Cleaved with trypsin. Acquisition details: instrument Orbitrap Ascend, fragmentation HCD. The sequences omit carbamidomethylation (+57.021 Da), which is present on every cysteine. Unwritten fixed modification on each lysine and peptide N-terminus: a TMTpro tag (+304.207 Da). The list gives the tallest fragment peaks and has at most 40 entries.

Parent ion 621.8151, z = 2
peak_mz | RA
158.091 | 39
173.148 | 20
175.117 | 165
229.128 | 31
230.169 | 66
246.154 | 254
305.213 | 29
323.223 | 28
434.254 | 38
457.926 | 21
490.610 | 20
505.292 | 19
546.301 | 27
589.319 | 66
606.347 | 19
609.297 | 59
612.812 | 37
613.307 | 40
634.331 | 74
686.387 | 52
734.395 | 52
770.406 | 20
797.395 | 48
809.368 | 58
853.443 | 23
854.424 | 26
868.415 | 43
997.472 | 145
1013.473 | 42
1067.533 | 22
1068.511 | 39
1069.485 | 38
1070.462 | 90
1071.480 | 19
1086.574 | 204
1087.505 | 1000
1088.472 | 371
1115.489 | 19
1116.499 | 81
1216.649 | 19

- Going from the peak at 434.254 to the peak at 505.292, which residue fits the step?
  The match is alanine (A): gap 71.038, residue mass 71.037.

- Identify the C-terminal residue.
  Arginine (R)

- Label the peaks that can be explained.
  y1-17 158.091
y1 175.117
y2-17 229.128
y2 246.154
whole tag 305.213
b1 434.254
b2 505.292
y5 609.297
precursor-18^2 612.812
precursor-17^2 613.307
b3 634.331
b4 797.395
y7 809.368
b6 997.472
b7 1068.511

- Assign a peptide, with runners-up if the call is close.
  1) EAEYAEAR (secure)

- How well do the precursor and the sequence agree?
  The theoretical value, m/z 621.8179, yields a relative error of -4.5 ppm.